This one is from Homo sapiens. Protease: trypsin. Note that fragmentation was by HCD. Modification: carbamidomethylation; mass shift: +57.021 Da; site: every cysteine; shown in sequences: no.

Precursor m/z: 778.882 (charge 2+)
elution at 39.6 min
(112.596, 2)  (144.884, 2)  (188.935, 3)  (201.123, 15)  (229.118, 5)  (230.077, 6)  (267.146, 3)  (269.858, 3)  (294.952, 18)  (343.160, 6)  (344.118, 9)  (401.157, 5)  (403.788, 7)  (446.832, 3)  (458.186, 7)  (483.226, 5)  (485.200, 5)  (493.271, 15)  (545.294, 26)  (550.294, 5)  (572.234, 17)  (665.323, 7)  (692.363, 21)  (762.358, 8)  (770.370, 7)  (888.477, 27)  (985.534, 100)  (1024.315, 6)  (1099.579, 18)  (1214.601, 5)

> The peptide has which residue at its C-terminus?
Residue: lysine (K).

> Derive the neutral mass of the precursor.
1555.749 Da, obtained as 2 × (m/z − 1.00728).

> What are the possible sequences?
DINDNPPVFPATQ[+0.9840]K
Estimated probability: 99%

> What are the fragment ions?
201.123 (a2), 229.118 (b2), 230.077 (int ND), 343.160 (b3), 344.118 (int NDN), 458.186 (b4), 493.271 (y9++), 545.294 (y5), 550.294 (y10++), 572.234 (b5), 692.363 (y6), 770.370 (parent-NH3++), 888.477 (y8), 985.534 (y9), 1099.579 (y10), 1214.601 (y11)

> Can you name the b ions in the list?
b2, b3, b4 and b5.

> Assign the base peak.
That peak, m/z 985.534, is y9: the last 9 residues (PPVFPATQK), charge 1+.

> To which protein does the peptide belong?
Protocadherin alpha-4 (PCDHA4, Q9UN74), residues 125 to 138; number of other genes with the same peptide: 1.

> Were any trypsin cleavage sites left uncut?
No missed cleavages.